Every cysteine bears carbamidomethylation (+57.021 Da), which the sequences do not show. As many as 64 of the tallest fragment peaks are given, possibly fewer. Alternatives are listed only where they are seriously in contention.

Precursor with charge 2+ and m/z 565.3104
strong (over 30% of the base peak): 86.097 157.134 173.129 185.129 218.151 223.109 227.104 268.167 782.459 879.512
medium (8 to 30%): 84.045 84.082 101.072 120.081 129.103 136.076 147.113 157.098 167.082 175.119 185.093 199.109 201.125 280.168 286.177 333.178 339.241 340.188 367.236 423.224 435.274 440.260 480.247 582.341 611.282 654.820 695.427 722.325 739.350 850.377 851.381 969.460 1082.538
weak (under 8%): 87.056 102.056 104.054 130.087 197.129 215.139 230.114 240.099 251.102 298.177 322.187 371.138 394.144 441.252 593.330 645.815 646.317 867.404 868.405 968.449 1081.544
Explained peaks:
Imm-L/I: 86.097
Imm-F: 120.081
Imm-Y: 136.076
y1: 175.119
a2: 223.109
b2: 251.102
internal PSL-H2O: 280.168
internal PSL: 298.177
y2: 322.187
y3: 435.274
y7^2: 440.260
y4: 582.341
y5: 695.427
y6: 782.459
y7: 879.512
Call: SYPSLFIFR
Match probability: 99%
Modified residues: none
Monoisotopic mass: 1128.5968 Da
Mass error: +8.4 ppm
Explained intensity: 40%
Backbone bonds with an ion: 7 of 8
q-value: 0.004
Protein: DnaJ homolog subfamily C member 10 (DNAJC10, Q8IXB1)
Species: Homo sapiens
Residues the ladder does not order: S1-Y2

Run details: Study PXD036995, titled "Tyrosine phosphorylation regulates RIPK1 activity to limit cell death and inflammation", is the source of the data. Sampled organism(s): Homo sapiens. Sample details: strain: HEK293T; material: cells; genotype: overexpression of Flag-tagged human RIPK1; treatment: anti-Flag pull-down of Flag-RIPK1; extract: anti-Flag immunoprecipitate, in-gel tryptic digest. Digested with trypsin. Peptides were fragmented with HCD and the spectra were recorded on Orbitrap Fusion.